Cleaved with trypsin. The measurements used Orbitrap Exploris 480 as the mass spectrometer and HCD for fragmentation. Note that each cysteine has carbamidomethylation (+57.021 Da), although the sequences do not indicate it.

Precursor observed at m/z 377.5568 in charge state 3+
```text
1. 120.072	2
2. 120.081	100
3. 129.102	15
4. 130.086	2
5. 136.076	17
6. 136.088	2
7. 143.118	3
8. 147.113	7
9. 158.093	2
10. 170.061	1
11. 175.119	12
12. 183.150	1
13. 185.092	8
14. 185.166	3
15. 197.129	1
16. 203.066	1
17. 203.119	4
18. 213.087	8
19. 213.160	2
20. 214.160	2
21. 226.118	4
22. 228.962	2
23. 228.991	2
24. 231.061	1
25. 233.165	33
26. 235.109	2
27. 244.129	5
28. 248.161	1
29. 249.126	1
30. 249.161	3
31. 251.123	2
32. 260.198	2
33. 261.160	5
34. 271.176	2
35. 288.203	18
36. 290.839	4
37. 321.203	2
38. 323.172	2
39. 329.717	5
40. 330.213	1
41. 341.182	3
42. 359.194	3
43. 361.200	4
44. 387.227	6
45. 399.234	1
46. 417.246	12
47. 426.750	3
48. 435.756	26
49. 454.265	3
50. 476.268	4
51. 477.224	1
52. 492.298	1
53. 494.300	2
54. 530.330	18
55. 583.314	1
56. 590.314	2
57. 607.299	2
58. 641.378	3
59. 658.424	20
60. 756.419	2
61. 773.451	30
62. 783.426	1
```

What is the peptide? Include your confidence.
FLPDKIEIR
Probability correct: 99%

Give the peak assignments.
120.081  immonium F
158.093  y_1-NH3+
175.119  y_1+
185.092  internal-PD-CO
213.087  internal-PD
233.165  a_2+
244.129  internal-DK
261.160  b_2+
271.176  y_2-NH3+
288.203  y_2+
290.839  y_7+++
321.203  y_5-NH3++
329.717  y_5++
341.182  internal-PDK
387.227  y_6++
399.234  y_3-H2O+
417.246  y_3+
426.750  y_7-H2O++
435.756  y_7++
454.265  internal-LPDK
492.298  y_8++
530.330  y_4+
658.424  y_5+
756.419  y_6-NH3+
773.451  y_6+